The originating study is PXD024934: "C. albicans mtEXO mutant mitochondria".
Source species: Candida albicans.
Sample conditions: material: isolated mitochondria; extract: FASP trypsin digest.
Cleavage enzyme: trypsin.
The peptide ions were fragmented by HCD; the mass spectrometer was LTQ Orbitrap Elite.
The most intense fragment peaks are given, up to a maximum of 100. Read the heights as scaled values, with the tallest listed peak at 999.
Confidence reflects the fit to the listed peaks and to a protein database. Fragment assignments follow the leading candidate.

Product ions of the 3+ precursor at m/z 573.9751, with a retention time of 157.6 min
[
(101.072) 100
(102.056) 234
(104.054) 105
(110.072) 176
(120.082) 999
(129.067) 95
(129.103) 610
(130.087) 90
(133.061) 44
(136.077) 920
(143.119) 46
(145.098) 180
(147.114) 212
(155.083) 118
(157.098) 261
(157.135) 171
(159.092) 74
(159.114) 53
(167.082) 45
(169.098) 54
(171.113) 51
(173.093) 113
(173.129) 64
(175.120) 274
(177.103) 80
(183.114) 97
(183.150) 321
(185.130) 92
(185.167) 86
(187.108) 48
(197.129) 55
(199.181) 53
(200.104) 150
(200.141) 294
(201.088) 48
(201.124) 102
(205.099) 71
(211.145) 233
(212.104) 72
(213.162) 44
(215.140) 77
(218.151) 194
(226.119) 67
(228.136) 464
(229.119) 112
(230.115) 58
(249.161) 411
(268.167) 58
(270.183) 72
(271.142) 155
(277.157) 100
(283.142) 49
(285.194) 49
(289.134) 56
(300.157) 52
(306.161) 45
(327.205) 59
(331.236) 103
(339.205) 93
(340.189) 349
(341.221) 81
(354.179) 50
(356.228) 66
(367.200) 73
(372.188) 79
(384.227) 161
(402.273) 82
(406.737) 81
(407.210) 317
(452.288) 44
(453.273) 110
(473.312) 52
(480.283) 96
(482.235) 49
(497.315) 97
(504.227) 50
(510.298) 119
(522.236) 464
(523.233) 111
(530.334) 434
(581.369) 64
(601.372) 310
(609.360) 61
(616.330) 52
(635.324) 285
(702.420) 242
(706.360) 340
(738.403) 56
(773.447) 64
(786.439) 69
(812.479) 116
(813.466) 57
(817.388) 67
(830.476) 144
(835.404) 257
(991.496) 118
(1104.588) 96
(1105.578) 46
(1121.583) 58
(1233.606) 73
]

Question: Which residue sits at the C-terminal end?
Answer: It is arginine (R).

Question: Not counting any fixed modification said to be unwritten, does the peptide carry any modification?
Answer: No reportable modification.

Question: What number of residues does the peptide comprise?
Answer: The peptide is 15 residues long.

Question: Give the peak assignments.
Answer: 175.120 -> y1 +R, 306.161 -> y2 +M, 407.210 -> y3 +T, 522.236 -> y4 +D, 635.324 -> y5 +I, 706.360 -> y6 +A, 835.404 -> y7 +E, 991.496 -> y9 +GV, 1104.588 -> y10 +L, 1233.606 -> y11 +E, 277.157 -> b2 +YL, 616.330 -> b5 +PLE, 786.439 -> b7 +LG, 289.134 -> y2-NH3, 504.227 -> y4-H2O, 817.388 -> y7-H2O, 249.161 -> a2, 300.157 -> int ELG, 340.189 -> int PLE, 453.273 -> int LPLE, 510.298 -> int PLELG, 102.056 -> immonium E, 104.054 -> immonium M, 136.077 -> immonium Y

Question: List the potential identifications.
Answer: YLPLELGVEAIDTMR
Match probability: 99%
Alternative assignments: none found
Looks chimeric with: GVINIVSGFGATAGAAIAK (3+), giving 147.114 -> y1, 157.098 -> b2, 218.151 -> y2, 270.183 -> b3, 331.236 -> y3, 384.227 -> b4, 402.273 -> y4, 473.312 -> y5, 497.315 -> b5, 530.334 -> y6, 601.372 -> y7, 702.420 -> y8, 830.476 -> y10